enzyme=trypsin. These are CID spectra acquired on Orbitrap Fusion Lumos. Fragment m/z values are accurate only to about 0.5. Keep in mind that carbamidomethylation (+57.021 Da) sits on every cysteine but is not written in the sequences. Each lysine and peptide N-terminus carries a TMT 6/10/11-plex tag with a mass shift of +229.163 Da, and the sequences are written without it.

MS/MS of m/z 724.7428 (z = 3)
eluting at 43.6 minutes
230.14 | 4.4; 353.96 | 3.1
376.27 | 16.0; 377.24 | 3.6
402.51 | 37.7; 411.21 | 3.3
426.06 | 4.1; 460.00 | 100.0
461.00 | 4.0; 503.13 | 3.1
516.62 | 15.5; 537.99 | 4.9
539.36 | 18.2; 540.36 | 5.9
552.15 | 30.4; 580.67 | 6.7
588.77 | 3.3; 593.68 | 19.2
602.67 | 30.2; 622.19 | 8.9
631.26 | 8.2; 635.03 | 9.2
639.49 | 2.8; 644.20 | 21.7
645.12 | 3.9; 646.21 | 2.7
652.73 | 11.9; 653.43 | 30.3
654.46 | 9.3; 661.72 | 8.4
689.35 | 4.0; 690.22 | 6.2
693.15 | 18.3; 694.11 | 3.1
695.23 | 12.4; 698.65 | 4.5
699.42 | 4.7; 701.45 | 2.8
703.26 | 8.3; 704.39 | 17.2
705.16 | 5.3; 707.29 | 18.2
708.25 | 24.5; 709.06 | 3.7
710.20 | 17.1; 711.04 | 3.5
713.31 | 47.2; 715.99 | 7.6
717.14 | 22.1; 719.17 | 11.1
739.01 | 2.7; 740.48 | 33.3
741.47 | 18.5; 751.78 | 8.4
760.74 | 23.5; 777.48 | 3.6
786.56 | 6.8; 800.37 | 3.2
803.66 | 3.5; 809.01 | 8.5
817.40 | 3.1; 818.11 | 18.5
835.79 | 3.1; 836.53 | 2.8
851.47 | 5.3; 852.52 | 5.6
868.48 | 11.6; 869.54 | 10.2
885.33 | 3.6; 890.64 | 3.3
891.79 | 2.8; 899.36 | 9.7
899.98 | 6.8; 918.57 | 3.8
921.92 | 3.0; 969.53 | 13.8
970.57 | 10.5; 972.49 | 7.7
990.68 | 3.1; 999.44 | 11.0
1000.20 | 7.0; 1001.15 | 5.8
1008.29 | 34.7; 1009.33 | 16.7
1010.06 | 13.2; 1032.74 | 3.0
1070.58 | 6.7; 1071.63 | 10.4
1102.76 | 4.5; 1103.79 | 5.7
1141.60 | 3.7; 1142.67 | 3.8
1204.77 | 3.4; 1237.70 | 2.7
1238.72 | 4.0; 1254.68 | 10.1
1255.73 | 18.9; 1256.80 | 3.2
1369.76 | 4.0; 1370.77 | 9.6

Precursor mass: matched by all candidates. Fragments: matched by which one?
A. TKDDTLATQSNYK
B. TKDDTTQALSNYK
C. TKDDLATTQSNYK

Answer: C

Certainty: 99%
Peak identities: 376.27 = y1, 377.24 = y1 M+1, 402.51 = b3++, 460.00 = b4++, 516.62 = b5++, 539.36 = y2, 540.36 = y2 M+1, 552.15 = b6++, 602.67 = b7++, 652.73 = b8++, 653.43 = y3, 654.46 = y3 M+1, 717.14 = b9++, 740.48 = y4, 741.47 = y4 M+1, 760.74 = b10++, 786.56 = b3-NH3, 803.66 = b3, 851.47 = y5-NH3, 868.48 = y5, 899.36 = b12++, 918.57 = b4, 969.53 = y6, 970.57 = y6 M+1, 1070.58 = y7, 1102.76 = b6, 1141.60 = y8, 1237.70 = y9-NH3, 1254.68 = y9, 1369.76 = y10